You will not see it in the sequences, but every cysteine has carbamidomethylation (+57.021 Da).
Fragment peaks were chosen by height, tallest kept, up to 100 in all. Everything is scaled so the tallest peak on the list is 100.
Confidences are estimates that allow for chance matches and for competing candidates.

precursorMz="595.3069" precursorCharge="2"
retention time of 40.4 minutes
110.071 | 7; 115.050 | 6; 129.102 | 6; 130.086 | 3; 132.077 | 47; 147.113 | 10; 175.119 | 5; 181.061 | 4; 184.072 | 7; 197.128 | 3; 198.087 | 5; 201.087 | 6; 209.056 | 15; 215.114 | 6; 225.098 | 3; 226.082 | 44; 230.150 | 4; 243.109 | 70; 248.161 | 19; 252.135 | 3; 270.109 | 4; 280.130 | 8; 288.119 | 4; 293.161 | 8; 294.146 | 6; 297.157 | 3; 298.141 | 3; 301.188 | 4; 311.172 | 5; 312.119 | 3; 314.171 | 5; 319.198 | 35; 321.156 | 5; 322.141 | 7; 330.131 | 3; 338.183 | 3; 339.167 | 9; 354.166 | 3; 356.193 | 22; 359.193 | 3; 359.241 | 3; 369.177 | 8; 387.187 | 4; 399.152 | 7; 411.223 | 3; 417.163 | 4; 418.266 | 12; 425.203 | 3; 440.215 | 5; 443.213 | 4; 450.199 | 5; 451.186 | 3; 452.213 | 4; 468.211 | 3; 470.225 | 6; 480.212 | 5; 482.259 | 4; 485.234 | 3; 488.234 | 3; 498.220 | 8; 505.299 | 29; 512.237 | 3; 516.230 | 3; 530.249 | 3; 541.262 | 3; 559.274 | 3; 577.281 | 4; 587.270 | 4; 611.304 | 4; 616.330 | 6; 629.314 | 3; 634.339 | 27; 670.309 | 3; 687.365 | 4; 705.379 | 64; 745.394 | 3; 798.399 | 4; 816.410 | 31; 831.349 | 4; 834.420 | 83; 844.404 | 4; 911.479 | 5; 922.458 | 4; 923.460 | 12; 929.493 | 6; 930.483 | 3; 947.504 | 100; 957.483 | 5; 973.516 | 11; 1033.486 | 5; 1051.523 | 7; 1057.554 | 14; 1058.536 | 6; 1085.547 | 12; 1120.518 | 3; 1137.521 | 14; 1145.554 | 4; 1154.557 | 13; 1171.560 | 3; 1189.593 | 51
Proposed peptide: NQLEAESVATK (99%)
PTMs: none | Chemical formula: C49H84N14O20 | Theoretical neutral mass: 1188.5986 Da | Mass error: +0.5 ppm | Share of listed intensity explained: 62% | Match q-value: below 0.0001 | Order taken from the database: N1-Q2
Peaks accounted for: 147.11: y1+, 248.16: y2+, 319.20: y3+, 418.27: y4+, 505.30: y5+, 634.34: y6+, 705.38: y7+, 834.42: y8+, 947.50: y9+, 243.11: b2+, 356.19: b3+, 485.23: b4+, 129.10: y1-H2O+, 130.09: y1-NH3+, 230.15: y2-H2O+, 301.19: y3-H2O+, 616.33: y6-H2O+, 687.37: y7-H2O+, 816.41: y8-H2O+, 929.49: y9-H2O+, 930.48: y9-NH3+, 1057.55: y10-H2O+, 1058.54: y10-NH3+, 225.10: b2-H2O+, 226.08: b2-NH3+, 338.18: b3-H2O+, 339.17: b3-NH3+, 468.21: b4-NH3+, 215.11: a2+, 201.09: EA internal, 270.11: AES-H2O internal, 288.12: AES internal, 312.12: EAE-H2O internal, 314.17: LEA internal, 330.13: EAE internal, 359.19: SVAT internal, 387.19: AESV internal, 417.16: EAES internal, 443.21: LEAE internal

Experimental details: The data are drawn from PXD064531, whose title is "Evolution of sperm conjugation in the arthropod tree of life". Experimental condition: organism: Cuerna striata; material: spermatostyles (pooled from several males); extract: SDS-PAGE gel slice, in-gel tryptic digest; fraction: gel slice 2. Proteins were cut into peptides with trypsin. Tandem mass spectra were obtained on Orbitrap Fusion Lumos.